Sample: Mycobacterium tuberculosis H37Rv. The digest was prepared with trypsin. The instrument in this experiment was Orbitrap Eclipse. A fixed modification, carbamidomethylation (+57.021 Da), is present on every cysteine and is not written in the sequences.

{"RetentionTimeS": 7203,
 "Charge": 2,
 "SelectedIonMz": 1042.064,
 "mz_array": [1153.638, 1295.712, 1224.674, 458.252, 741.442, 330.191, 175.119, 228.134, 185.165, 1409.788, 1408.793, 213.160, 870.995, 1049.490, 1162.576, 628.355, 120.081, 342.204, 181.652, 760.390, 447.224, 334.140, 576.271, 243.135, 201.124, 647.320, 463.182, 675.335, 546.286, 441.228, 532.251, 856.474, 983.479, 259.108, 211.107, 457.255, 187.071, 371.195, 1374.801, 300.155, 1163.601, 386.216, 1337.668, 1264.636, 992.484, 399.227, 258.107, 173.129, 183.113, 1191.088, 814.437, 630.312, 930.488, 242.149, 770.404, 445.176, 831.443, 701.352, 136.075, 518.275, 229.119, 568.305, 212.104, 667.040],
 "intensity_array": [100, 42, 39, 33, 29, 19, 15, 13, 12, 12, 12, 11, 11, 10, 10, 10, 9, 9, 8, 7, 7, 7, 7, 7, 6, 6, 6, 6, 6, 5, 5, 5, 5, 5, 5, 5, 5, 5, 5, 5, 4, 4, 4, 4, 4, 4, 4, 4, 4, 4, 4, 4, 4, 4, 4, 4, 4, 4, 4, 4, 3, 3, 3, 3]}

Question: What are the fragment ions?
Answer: 120.081 F immonium, 173.129 int. SL-CO, 175.119 y1, 183.113 int. SL-H2O, 185.165 a2, 187.071 int. GE, 201.124 int. SL, 213.160 b2, 229.119 int. LD, 243.135 int. LE, 300.155 int. GEL, 334.140 int. EFG, 342.204 b3, 371.195 int. GELA, 399.227 int. LDIG, 441.228 y3-NH3, 447.224 int. LEFG, 458.252 y3, 463.182 int. EFGE, 546.286 b5, 628.355 y5, 675.335 b6, 741.442 y6, 770.404 b7-H2O, 856.474 y7, 930.488 b9, 1153.638 y10, 1224.674 y11, 1295.712 y12, 1408.793 y13, 1409.788 y13 iso1

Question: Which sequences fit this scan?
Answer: {"VLEFGELAAPSLDIGIPWR": "99%"}

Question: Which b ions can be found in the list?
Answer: b2, b3, b5, b6 and b9.